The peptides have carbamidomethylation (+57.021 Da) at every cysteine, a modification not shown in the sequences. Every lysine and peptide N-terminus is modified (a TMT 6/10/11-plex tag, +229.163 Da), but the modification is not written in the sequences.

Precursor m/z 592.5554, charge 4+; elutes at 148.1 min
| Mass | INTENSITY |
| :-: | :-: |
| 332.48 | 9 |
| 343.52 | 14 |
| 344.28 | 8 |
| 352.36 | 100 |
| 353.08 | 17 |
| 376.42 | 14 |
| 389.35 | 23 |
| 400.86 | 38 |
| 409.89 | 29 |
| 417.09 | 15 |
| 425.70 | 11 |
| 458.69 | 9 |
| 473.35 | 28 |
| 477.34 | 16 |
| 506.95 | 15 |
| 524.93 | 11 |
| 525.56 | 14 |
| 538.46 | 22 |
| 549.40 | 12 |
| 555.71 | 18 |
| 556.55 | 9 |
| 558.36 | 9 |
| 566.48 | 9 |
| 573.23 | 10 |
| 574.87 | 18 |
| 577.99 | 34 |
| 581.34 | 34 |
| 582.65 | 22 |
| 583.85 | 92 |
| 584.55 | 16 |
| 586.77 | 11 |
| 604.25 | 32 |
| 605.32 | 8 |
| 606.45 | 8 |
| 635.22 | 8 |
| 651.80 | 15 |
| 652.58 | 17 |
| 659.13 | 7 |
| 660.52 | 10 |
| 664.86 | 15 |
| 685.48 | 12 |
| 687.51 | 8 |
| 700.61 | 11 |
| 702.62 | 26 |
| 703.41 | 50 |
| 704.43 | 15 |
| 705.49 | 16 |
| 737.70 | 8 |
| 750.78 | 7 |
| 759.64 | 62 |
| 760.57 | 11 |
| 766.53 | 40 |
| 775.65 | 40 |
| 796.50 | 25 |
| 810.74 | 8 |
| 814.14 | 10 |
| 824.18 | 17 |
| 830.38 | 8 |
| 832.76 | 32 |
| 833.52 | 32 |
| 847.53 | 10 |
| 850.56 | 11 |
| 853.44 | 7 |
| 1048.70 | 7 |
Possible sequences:
1) DQMTIDDLNEIFPETK: 99%
PTMs: only the fixed ones
Elemental formula: C98[13C]8H169N21[15N]2O35S
Precursor mass error: -6.6 ppm
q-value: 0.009
Species: Mus musculus
Residues the ladder does not order: D1-Q2, M3-T4, N9-I11
Annotation:
376.42  y1
477.34  y2
606.45  y3
703.41  y4
352.36  y4++
850.56  y5
660.52  y9++
775.65  y11++
473.35  b2
705.49  b4
1048.70  b7
581.34  b8++
759.64  b11++
685.48  y4-H2O
604.25  b3 or y8++
704.43  y4 M+1

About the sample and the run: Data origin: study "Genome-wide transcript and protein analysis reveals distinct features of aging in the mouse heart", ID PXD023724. The sample material stems from Mus musculus. The sample: strain: Diversity Outbred; material: heart; mixed in run: 10 mice of ages 6, 12 and 18 months, both sexes. The digesting enzyme was trypsin. Spectra were acquired by CID fragmentation; the instrument was Orbitrap Fusion. Expect fragment mass errors of up to 0.5 m/z.